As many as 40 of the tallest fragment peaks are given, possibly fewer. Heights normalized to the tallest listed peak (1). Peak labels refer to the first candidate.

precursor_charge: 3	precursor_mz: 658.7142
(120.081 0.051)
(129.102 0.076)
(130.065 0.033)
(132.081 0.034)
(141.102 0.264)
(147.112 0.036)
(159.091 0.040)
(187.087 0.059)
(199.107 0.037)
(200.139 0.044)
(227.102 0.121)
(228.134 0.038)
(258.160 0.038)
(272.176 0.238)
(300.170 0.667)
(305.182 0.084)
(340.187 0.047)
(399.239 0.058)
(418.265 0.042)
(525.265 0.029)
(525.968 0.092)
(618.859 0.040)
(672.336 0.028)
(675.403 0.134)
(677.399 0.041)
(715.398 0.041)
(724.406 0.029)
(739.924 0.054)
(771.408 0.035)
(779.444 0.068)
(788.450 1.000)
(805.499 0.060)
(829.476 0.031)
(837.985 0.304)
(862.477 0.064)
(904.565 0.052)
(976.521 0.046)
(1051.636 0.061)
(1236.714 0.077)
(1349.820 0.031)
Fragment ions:
147.112 y1 +K
305.182 y3 +SA
418.265 y4 +I
677.399 y6 +MK
805.499 y7 +K
904.565 y8 +V
1051.636 y9 +F
1236.714 y11 +GQ
618.859 y11++
675.403 y12++ +L
739.924 y13++ +E
788.450 y14++ +P
525.968 y14+++
837.985 y15++ +V
300.170 b2 +IW
399.239 b3 +V
129.102 y1-H2O
200.139 y2-H2O
779.444 y14-H2O++
829.476 y15-NH3++
272.176 a2
199.107 int(PE-CO)
227.102 int(PE)
340.187 int(PEL)
525.265 int(PELGQ)
672.336 int(PELGQF)
120.081 F immonium
159.091 W immonium
Proposed peptides:
* IWVPELGQFVKMKISAK (very high)
PTMs: none; Calculated mass: 1973.1172 Da; Share of listed intensity explained: 84%; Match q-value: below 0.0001; Protein's organism: Akkermansia muciniphila

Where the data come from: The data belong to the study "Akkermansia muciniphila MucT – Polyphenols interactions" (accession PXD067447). organism=Akkermansia muciniphila ATCC BAA-835. Experimental condition: strain: MucT (ATCC BAA-835); material: cells; medium: basal medium; treatment: vehicle control; time: 21 h. Digestion: trypsin. The mass spectrometer used was Orbitrap Exploris 480, with HCD as the fragmentation method.